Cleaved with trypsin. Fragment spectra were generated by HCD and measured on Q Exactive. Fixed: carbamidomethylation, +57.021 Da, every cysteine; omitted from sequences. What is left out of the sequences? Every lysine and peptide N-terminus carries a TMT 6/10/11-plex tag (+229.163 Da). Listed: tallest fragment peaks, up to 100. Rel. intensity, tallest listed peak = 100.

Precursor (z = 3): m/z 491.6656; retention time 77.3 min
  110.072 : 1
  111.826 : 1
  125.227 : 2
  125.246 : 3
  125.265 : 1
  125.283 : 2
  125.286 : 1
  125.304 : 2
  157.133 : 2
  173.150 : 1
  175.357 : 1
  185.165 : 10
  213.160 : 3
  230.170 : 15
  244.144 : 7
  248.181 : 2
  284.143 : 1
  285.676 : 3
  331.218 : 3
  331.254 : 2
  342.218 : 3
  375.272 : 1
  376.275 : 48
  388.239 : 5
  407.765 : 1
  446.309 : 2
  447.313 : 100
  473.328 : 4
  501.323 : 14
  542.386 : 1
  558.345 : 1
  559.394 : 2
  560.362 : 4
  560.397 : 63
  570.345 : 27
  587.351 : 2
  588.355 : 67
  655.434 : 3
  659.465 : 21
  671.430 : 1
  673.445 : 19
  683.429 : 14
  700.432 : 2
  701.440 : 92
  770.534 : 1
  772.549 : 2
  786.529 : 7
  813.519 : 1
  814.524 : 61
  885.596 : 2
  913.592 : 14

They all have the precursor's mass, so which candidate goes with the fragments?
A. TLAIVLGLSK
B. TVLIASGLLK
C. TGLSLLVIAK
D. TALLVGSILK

Best fit: C

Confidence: near certain
Labelled peaks: int(LV-CO) 185.17 | int(LV) 213.16 | whole tag 230.17 | b1 331.22 | y1 376.28 | b2 388.24 | y2 447.31 | a3 473.33 | b3 501.32 | y3-H2O 542.39 | a4 560.36 | y3 560.40 | b4-H2O 570.35 | b4 588.36 | y4 659.47 | a5 673.45 | b5-H2O 683.43 | b5 701.44 | y5 772.55 | a6 786.53 | b6 814.52 | a7 885.60 | b7 913.59